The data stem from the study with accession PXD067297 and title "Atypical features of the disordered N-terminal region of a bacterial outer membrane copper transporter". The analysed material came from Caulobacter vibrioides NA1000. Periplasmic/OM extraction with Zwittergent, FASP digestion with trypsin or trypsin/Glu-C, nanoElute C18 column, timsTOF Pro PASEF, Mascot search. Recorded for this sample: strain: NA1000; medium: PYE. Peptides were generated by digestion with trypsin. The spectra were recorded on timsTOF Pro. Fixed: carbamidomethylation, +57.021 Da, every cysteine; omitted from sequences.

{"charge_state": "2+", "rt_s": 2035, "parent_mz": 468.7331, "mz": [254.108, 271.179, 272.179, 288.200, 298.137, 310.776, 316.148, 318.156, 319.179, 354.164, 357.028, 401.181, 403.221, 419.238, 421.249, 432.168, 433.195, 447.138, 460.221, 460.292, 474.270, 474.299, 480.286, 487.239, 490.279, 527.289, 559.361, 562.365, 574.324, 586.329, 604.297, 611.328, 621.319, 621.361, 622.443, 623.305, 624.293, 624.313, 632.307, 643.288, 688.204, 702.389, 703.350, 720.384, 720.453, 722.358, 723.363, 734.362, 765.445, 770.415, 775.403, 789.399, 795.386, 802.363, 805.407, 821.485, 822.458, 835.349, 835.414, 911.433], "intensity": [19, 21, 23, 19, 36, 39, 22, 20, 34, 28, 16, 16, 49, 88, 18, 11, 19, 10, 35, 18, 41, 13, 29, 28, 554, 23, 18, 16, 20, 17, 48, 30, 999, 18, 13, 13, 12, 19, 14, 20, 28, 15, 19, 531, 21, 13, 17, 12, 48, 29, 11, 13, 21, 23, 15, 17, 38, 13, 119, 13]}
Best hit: TDVMAMIR (99%)
Precursor error: -5.6 ppm; Explained intensity: 71%; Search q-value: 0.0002; Protein: FAD assembly factor SdhE (CCNA_01921, A0A0H3CAN3); Position in protein: 74-81; Termini: one end was not made by the enzyme
Fragment ions: 271.179 = y2-NH3, 288.200 = y2, 298.137 = b3-H2O, 316.148 = b3, 419.238 = y3, 460.221 = precursor-NH3^2, 490.279 = y4, 604.297 = y5-NH3, 621.319 = y5, 703.350 = y6-NH3, 720.384 = y6, 835.414 = y7